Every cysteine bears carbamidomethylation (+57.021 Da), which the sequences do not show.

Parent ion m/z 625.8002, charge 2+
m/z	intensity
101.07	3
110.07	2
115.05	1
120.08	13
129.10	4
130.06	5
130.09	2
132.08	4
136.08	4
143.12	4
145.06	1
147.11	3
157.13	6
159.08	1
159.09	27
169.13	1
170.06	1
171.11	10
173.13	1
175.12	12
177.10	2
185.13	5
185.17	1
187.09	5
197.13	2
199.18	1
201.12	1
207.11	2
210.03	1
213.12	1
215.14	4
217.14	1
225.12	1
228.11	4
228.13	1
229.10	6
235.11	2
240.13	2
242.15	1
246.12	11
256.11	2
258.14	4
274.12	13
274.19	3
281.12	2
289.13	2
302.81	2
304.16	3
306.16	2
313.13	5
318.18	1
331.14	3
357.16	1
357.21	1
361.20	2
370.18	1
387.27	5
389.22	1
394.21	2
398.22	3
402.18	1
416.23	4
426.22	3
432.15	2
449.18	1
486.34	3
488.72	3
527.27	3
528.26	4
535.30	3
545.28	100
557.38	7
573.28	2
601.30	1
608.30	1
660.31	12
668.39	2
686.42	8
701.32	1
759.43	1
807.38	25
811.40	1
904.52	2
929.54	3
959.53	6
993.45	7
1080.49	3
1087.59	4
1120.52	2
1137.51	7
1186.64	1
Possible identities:
1. LGSWFDPSWR (prob. 99%)
PTMs: none
Molecular formula: C60H79N15O15
Matched intensity: 63%
Backbone bonds with an ion: 8 of 9
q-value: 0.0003
Precursor neutral mass: 1249.586 Da
Peak annotations:
y4+: 545.28
Imm-W: 159.09
y6+: 807.38
Imm-F: 120.08
int(SW): 274.12
y5+: 660.31
y1+: 175.12
int(SW-CO): 246.12
b2+: 171.11
y9+: 1137.51
y7+: 993.45
int(GSW-H2O): 313.13
b3+: 258.14
y4-NH3+: 528.26
a2+: 143.12
y8+: 1080.49
b4-H2O+: 426.22
int(GSW): 331.14
y4-H2O+: 527.27
y7-NH3++: 488.72
y2+: 361.20
b3-H2O+: 240.13
int(SW-H2O): 256.11
b5-H2O+: 573.28
int(WFD): 449.18
int(GS): 145.06

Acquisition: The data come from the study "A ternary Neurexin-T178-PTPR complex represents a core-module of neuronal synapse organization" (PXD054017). The study's record names Mus musculus and Rattus norvegicus. Peptides were produced with trypsin as the protease.